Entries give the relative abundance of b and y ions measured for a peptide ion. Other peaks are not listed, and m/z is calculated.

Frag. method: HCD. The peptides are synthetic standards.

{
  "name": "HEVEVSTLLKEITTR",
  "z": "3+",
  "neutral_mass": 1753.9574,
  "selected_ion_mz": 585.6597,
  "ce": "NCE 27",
  "MZ": [175.119, 267.109, 276.167, 366.177, 374.222, 377.214, 430.764, 448.230, 487.306, 490.298, 495.220, 537.830, 581.346, 594.288, 619.341, 630.880, 633.340, 681.320, 689.882, 695.401, 744.935, 747.436, 782.368, 809.457, 860.520, 895.452, 1008.536, 1074.652, 1161.684],
  "I": [5, 32, 1, 5, 16, 9, 14, 5, 4, 16, 5, 5, 8, 7, 54, 9, 12, 1, 4, 23, 100, 38, 15, 74, 24, 22, 16, 1, 1],
  "annotation": ["y1", "b2", "y2", "b3", "y6++", "y3", "y7++", "b8++", "y8++", "y4", "b4", "y9++", "y10++", "b5", "y5", "y11++", "b11++", "b6", "b12++", "y12++", "y13++", "y6", "b7", "y14++", "y7", "b8", "b9", "y9", "y10"]
}

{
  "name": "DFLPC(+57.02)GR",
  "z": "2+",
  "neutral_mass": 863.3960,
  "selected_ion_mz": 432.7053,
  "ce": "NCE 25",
  "MZ": [245.116, 263.103, 301.658, 376.187, 392.171, 489.224, 602.308],
  "I": [16, 45, 9, 4, 3, 100, 20],
  "annotation": ["y4++", "b2", "y5++", "b3", "y3", "y4", "y5"]
}

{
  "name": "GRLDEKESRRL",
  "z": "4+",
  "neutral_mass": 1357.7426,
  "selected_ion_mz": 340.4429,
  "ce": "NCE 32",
  "MZ": [214.130, 266.172, 286.145, 288.203, 327.214, 330.693, 394.741, 442.241, 459.262, 516.775],
  "I": [52, 41, 2, 8, 14, 74, 32, 100, 10, 2],
  "annotation": ["b2", "y4++", "b5++", "y2", "b3", "y5++", "y6++", "b4", "y7++", "y8++"]
}

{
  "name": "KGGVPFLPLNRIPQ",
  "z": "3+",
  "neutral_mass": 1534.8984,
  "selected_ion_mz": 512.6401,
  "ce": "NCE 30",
  "MZ": [147.076, 220.137, 244.129, 342.214, 350.213, 398.739, 419.251, 439.266, 475.793, 513.314, 586.335, 590.353, 627.357, 646.896, 647.388, 699.419, 740.441, 837.494, 950.578],
  "I": [11, 2, 46, 19, 2, 1, 72, 14, 3, 7, 98, 19, 42, 8, 7, 52, 25, 100, 1],
  "annotation": ["y1", "b5++", "y2", "b4", "b7++", "b8++", "y7++", "b5", "y8++", "y4", "b6", "b11++", "y5", "b12++", "y11++", "b7", "y6", "y7", "y8"]
}